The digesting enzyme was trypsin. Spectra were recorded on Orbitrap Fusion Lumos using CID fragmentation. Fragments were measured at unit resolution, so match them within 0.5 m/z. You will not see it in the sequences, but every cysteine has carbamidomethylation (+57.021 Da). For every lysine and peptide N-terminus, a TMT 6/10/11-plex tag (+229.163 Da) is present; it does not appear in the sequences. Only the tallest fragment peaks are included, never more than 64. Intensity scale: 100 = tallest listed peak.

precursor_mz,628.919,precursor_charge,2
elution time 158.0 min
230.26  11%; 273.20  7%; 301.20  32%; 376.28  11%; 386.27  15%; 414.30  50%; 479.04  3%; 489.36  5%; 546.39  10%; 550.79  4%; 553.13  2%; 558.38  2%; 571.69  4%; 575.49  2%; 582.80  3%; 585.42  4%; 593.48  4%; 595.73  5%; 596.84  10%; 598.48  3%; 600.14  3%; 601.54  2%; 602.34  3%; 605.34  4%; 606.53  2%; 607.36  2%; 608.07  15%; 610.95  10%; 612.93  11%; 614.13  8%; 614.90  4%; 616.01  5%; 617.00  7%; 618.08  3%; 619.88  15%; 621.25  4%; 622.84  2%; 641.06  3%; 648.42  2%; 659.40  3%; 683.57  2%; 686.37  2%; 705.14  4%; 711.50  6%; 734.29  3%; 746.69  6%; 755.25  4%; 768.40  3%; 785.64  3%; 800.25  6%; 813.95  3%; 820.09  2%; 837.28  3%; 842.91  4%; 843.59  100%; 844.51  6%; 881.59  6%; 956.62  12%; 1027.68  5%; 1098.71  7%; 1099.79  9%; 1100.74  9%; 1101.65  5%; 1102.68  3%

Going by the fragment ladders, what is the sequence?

Neutral mass 1255.823 Da (precursor m/z 628.919, 2+).

Stepping through the y ions from the C-terminus, beginning from water plus a proton (19.018):
y1 376.28: +357.26 = K(+229.16)
y2 489.36: +113.08 = L/I
y3 546.39: +57.03 = G
y4 659.40: +113.01 = L/I
y6 843.59: +184.19 = a gap that fits A + L/I, or P + S (order open)
y7 956.62: +113.03 = L/I
Final y -> MH+: 300.21 = A with the terminal +229.16

b ladder, starting at 1.007 for a proton, read from the N-terminus:
b1 301.20: +300.19 = A with the terminal +229.16
b2 414.30: +113.10 = L/I
b4 598.48: +184.18 = a gap that fits A + L/I, or P + S (order open)
b5 711.50: +113.02 = L/I
b6 768.40: +56.90 = G
b7 881.59: +113.19 = L/I
Last b -> MH+ - H2O (whole peptide): 357.23 = K(+229.16)

Sequence with mass gaps: AL<184.18>LGLK. L is written for L/I.

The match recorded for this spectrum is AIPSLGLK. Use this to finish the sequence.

184.18 Da is PS, whose residues add up to 184.085.
The whole peptide comes to 1255.827 Da, against 1255.823 measured.

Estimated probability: 0.99
Assignments: a1 at 273.20 | b1 at 301.20 | y1 at 376.28 | a2 at 386.27 | b2 at 414.30 | y2 at 489.36 | y3 at 546.39 | b4 at 598.48 | precursor-H2O^2 at 619.88 | y4 at 659.40 | b5 at 711.50 | b6 at 768.40 | y6 at 843.59 | y6 iso1 at 844.51 | b7 at 881.59 | y7 at 956.62